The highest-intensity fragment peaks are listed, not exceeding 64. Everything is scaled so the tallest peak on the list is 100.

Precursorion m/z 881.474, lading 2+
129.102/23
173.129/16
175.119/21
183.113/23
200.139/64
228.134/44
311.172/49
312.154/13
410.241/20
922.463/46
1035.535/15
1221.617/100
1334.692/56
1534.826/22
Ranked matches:
1. QVTVLGEIFGKQDEAK (confidence 90%)
Mods: none
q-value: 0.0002
Measured neutral mass: 1760.933 Da
Peak labels: 129.102 -> y1-H2O; 200.139 -> a2; 228.134 -> b2; 311.172 -> b3-H2O; 312.154 -> b3-NH3; 410.241 -> b4-H2O; 922.463 -> y8; 1035.535 -> y9; 1221.617 -> y11; 1334.692 -> y12; 1534.826 -> y14

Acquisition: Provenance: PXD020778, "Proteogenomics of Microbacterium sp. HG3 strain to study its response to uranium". Source organism: Microbacterium sp. Peptides were produced with trypsin as the protease. The peptides were measured on Q Exactive HF.